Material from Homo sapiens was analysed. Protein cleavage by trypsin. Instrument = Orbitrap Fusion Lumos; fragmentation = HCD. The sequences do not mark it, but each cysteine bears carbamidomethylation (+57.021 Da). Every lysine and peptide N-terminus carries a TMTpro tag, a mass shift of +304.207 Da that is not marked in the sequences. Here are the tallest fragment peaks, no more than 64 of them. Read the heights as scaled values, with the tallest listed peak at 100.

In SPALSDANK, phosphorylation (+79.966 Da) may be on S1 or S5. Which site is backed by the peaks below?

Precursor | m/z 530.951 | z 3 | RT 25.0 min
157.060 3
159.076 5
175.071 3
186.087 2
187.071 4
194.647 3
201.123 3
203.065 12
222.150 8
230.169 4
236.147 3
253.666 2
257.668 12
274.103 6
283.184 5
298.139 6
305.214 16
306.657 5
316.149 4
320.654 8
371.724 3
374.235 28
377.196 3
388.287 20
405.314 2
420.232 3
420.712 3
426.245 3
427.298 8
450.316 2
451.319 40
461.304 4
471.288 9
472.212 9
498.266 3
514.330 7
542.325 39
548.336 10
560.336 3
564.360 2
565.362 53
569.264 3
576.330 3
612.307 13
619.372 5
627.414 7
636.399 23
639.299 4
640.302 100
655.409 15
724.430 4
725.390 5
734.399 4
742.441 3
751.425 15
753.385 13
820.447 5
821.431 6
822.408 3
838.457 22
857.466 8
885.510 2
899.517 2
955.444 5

The modification sits at S1, so the peptide is S(ph)PALSDANK. S1, not S5, is consistent with b3 at 640.302, b4 at 753.385 and y5 at 838.457.

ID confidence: 99%
Ions assigned: [(159.076, "internal-DA-CO"), (175.071, "internal-SD-CO"), (186.087, "internal-AN"), (187.071, "internal-DA"), (201.123, "internal-LS"), (203.065, "internal-SD"), (274.103, "internal-SDA"), (283.184, "y2^2"), (298.139, "internal-LSD-H2O"), (305.214, "intact tag"), (316.149, "internal-LSD"), (451.319, "y1"), (471.288, "b2-H3PO4"), (472.212, "b1"), (542.325, "b3-H3PO4"), (548.336, "y2-NH3"), (565.362, "y2"), (569.264, "b2"), (612.307, "a3"), (619.372, "y3-NH3"), (636.399, "y3"), (640.302, "b3"), (655.409, "b4-H3PO4"), (725.390, "a4"), (734.399, "y4-NH3"), (742.441, "b5-H3PO4"), (751.425, "y4"), (753.385, "b4"), (820.447, "y5-H2O"), (821.431, "y5-NH3"), (822.408, "b5-H2O"), (838.457, "y5"), (857.466, "b6-H3PO4"), (955.444, "b6")]